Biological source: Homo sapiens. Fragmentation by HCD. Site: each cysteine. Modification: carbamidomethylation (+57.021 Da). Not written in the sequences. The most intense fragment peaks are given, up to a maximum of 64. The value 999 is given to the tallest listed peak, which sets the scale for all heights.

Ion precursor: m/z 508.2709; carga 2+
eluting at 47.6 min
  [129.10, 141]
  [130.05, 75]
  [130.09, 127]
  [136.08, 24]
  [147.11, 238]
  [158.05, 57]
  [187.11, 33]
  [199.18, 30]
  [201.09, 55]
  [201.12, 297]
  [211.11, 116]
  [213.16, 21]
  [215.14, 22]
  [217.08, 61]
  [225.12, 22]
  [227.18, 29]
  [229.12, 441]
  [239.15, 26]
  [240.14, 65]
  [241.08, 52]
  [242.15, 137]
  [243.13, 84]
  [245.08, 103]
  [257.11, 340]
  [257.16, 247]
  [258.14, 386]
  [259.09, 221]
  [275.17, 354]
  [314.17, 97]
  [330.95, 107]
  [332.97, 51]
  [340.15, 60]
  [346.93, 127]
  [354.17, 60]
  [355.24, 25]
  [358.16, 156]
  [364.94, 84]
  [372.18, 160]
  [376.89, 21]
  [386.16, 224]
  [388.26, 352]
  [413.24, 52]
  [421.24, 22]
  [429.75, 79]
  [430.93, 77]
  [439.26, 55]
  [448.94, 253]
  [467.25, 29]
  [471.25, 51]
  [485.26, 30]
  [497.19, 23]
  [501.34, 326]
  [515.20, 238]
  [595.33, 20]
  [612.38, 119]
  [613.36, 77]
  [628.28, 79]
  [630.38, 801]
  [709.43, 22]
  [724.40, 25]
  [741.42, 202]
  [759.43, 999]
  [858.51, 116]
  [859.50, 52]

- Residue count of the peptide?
  A total of 8 residues.

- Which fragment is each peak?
  147.11 = y1 | 275.17 = y2 | 388.26 = y3 | 501.34 = y4 | 630.38 = y5 | 759.43 = y6 | 429.75 = y7^2 | 158.05 = b1 | 257.11 = b2 | 386.16 = b3 | 515.20 = b4 | 628.28 = b5 | 129.10 = y1-18 | 130.09 = y1-17 | 257.16 = y2-18 | 258.14 = y2-17 | 612.38 = y5-18 | 613.36 = y5-17 | 741.42 = y6-18 | 497.19 = b4-18 | 130.05 = a1 | 229.12 = a2 | 358.16 = a3 | 199.18 = int. LI-28 | 215.14 = int. EL-28 | 225.12 = int. EL-18 | 227.18 = int. LI | 241.08 = int. EE-18 | 242.15 = int. IQ | 243.13 = int. EL | 259.09 = int. EE | 354.17 = int. EEL-18 | 355.24 = int. LIQ | 372.18 = int. EEL | 471.25 = int. VEEL | 485.26 = int. EELI

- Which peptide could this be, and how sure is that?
  * [Acetyl]-DVEELIQK (secure, 99%)

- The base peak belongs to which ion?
  m/z 759.43 is identified as y6, representing the last 6 residues (EELIQK), charge 1+.